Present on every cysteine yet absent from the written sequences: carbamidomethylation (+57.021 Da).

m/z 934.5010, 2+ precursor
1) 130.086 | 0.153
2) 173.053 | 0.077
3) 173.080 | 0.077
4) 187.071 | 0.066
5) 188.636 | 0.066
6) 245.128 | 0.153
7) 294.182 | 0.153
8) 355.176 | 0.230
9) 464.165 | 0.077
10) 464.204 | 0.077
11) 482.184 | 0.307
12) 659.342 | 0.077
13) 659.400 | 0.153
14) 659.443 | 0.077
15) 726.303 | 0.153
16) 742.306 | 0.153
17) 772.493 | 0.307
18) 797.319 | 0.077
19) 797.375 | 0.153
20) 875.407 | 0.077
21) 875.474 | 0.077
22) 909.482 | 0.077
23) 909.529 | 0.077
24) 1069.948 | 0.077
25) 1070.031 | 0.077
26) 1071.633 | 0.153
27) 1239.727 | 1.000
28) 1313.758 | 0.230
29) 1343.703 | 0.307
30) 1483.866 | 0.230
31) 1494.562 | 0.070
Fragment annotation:
| m/z | ion |
|---|---|
| 1239.727 | y12 |
| 482.184 | b5 |
| 772.493 | y8 |
| 355.176 | int. PAW |
| 1483.866 | y14 |
| 130.086 | y1-NH3 |
| 245.128 | int. PF |
| 659.400 | y7 |
| 726.303 | b7 |
| 1071.633 | y10 |
| 464.165 | b5-H2O |
| 187.071 | int. GE |
Likeliest peptide: [Gln->pyro-Glu]-QGESPFPAWLLSGALLAK (90%)
Modified residues: cyclisation to pyroglutamate on the N-terminus | Calculated monoisotopic mass: 1866.9880 Da | Error: -0.3 ppm | Observed mass: 1866.987 Da | Order taken from the database: Q1-S4, W9-L10, S12-K18

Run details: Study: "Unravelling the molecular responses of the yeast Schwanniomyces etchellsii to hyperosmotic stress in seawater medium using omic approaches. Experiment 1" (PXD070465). Proteins were cut into peptides with trypsin. The measurements were made on TripleTOF 6600+.